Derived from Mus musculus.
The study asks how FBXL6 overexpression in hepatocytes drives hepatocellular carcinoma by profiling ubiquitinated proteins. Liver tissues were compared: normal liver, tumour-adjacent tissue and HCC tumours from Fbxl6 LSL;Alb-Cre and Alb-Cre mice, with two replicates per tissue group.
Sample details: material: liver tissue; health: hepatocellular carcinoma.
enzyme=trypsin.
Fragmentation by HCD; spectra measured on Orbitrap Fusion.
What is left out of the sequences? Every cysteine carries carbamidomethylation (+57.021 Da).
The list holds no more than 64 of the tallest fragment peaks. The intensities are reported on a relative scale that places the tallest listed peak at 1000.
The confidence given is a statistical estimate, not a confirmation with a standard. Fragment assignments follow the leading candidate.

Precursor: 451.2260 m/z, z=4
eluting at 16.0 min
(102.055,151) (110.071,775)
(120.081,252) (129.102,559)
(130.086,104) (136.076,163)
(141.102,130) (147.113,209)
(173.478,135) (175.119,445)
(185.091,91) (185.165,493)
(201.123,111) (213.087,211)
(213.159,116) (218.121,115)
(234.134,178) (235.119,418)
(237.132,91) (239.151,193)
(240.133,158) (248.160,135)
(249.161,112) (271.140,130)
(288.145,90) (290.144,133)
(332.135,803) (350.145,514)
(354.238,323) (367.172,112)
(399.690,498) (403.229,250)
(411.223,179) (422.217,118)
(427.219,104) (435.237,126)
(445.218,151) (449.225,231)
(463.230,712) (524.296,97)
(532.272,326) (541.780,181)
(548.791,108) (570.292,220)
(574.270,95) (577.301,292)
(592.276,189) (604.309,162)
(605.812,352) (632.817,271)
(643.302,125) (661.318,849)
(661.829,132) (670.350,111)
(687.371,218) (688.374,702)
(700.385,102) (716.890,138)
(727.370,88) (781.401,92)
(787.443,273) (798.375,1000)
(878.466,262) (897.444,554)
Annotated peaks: 102.055 is imm(E), 110.071 is imm(H), 175.119 is y1, 185.091 is internal PD-CO, 213.087 is internal PD, 235.119 is b2, 237.132 is internal VH, 290.144 is y2, 332.135 is b3-H2O, 350.145 is b3, 399.690 is y6++, 403.229 is y3, 435.237 is a4, 445.218 is b4-H2O, 449.225 is y7++, 463.230 is b4, 532.272 is y4, 570.292 is y8++, 592.276 is b5, 605.812 is y9++, 643.302 is y5-H2O, 661.318 is y5, 798.375 is y6, 897.444 is y7
Assignment: HPDIEAK[+114.0429]VHEEIDR
Posterior probability: 0.99
Alternative assignments: none close
PTMs: a diglycine remnant of ubiquitin on K7; Formula: C76H120N24O27; Theoretical neutral mass: 1800.8755 Da; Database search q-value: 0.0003; Protein's organism: Mus musculus; Neutral mass: 1800.875 Da; Stretches of unproven order: H1-P2